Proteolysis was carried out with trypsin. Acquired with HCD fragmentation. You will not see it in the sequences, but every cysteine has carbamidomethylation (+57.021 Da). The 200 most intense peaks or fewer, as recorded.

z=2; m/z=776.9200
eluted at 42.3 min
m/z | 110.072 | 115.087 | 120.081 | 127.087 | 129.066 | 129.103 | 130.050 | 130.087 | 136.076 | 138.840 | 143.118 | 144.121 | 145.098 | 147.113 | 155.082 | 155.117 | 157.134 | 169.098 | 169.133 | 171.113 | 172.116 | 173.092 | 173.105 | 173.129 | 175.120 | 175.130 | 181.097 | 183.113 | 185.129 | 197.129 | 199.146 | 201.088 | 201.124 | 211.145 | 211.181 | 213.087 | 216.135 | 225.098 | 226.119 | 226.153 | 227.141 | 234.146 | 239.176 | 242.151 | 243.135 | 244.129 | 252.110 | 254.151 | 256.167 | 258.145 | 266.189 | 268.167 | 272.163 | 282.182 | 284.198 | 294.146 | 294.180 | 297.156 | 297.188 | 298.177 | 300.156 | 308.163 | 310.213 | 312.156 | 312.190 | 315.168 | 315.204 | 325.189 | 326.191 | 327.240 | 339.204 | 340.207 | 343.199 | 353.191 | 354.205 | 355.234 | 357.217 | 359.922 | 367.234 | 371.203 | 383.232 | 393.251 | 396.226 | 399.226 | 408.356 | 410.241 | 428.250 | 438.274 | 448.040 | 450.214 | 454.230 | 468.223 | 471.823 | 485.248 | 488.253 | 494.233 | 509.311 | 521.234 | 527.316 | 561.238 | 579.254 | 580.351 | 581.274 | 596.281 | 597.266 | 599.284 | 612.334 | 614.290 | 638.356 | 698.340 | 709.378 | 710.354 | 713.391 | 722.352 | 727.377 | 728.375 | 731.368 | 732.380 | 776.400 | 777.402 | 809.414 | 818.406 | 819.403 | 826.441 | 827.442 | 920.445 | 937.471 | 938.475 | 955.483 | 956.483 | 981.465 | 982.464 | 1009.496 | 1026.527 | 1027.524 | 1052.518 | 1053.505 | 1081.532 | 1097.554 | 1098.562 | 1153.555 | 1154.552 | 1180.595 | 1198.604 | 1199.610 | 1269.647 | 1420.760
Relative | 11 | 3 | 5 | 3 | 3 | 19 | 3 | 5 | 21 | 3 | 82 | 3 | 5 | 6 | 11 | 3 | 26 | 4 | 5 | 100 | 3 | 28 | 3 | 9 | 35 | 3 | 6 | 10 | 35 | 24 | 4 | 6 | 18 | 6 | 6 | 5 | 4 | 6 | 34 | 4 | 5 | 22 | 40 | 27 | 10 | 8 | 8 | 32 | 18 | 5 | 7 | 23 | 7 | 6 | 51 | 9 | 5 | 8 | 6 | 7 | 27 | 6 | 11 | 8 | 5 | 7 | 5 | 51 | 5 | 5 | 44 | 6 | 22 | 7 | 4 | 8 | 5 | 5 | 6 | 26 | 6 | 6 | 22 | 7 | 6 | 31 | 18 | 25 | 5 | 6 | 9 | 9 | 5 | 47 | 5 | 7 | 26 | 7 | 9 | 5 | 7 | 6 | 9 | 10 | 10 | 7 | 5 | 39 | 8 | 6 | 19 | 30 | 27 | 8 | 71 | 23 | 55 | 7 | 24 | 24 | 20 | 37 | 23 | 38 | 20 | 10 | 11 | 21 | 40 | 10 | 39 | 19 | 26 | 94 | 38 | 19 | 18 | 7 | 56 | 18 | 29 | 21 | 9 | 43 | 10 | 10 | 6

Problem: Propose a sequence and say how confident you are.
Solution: VALATAAQ(deam)VLENHSK, probability 0.99

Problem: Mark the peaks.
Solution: immonium H (110.072), y1-H2O+ (129.103), y1-NH3+ (130.087), a2+ (143.118), a2+ M+1 (144.121), internal-AT-CO (145.098), y1+ (147.113), internal-AT-H2O (155.082), internal-AL-CO (157.134), b2+ (171.113), b2+ M+1 (172.116), internal-AT (173.092), internal-AL (185.129), internal-AQ(deam) (201.088), y2-H2O+ (216.135), internal-HS (225.098), internal-ATA-H2O (226.119), y2+ (234.146), internal-LE (243.135), internal-ATA (244.129), internal-NH (252.110), internal-ALA (256.167), b3-H2O+ (266.189), b3+ (284.198), internal-AQ(deam)V (300.156), internal-ATAA (315.168), a4+ (327.240), y3-H2O+ (353.191), b4+ (355.234), internal-ALAT (357.217), y3+ (371.203), b5-H2O+ (438.274), y4-NH3+ (468.223), y4+ (485.248), b6-H2O+ (509.311), b6+ (527.316), b7-H2O+ (580.351), y5-H2O+ (596.281), y5-NH3+ (597.266), y5+ (614.290), b8-H2O+ (709.378), y6-NH3+ (710.354), y6+ (727.377), y6+ M+1 (728.375), y7-NH3+ (809.414), y7+ (826.441), y7+ M+1 (827.442), y8-H2O+ (937.471), y8+ (955.483), y8+ M+1 (956.483), y9-NH3+ (1009.496), y9+ (1026.527), y9+ M+1 (1027.524), y10+ (1097.554), y10+ M+1 (1098.562), y11-H2O+ (1180.595), y11+ (1198.604), y11+ M+1 (1199.610), y12+ (1269.647)

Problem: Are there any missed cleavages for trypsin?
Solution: It has none.

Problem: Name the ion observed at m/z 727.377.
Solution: What appears at m/z 727.377 is y6+, namely the last 6 residues (LENHSK), charge 1+.

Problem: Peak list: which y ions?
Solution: y1, y2, y3, y4, y5, y6, y7, y8, y9, y10, y11 and y12.

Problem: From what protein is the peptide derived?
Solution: TBC1 domain family member 22B (TBC1D22B, Q9NU19), residues 92 to 106.